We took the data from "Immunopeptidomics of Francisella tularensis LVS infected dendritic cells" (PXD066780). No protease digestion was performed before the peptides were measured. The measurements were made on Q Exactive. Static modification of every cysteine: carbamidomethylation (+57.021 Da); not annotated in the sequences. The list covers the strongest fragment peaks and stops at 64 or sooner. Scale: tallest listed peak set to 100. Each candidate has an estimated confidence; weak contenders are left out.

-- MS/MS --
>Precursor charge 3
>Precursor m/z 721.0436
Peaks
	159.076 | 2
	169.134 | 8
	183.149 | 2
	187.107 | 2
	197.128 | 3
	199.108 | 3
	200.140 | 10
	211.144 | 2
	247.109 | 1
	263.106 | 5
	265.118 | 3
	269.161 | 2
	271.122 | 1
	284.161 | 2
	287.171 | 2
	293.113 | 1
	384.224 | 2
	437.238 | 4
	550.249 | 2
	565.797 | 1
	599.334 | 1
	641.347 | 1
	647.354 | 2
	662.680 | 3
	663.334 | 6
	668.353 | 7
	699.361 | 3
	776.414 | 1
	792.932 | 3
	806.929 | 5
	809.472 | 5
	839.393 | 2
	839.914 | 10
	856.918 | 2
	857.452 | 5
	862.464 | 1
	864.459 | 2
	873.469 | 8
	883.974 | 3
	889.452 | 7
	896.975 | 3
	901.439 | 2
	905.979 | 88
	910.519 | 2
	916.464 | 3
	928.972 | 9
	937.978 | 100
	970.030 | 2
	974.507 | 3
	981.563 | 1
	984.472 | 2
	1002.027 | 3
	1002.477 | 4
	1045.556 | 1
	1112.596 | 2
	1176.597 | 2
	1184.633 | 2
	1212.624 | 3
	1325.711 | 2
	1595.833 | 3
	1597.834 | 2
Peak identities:
- b2, 159.076
- internal PV-28, 169.134
- internal PL-28, 183.149
- internal VS, 187.107
- internal PV, 197.128
- y2-64, 199.108
- internal AK, 200.140
- internal PL, 211.144
- y2, 263.106
- b3-18, 269.161
- internal PVS, 284.161
- b3, 287.171
- b4, 384.224
- y7^2, 437.238
- y4, 550.249
- y5-64, 599.334
- y5, 663.334
- y17^3, 668.353
- internal PVSQMR, 699.361
- y6, 776.414
- y7-64, 809.472
- y14^2, 839.914
- y15-64^2, 857.452
- y7, 873.469
- y15^2, 889.452
- y16-64^2, 905.979
- y8-64, 910.519
- y16-18^2, 928.972
- y16^2, 937.978
- y17-64^2, 970.030
- y17^2, 1002.027
- y9, 1045.556
- y10-64, 1112.596
- y10, 1176.597
ID: SAKPVSQMRMATPLLMRPM[Oxidation] (leaning); or SAKPVSQMRMATPLLM[Oxidation]RPM (doubtful)
Same sequence; the site is what is uncertain.
Protein: H-2 class II histocompatibility antigen gamma chain (Cd74, P04441) | Organism: Mus musculus | Measured neutral mass: 2160.109 Da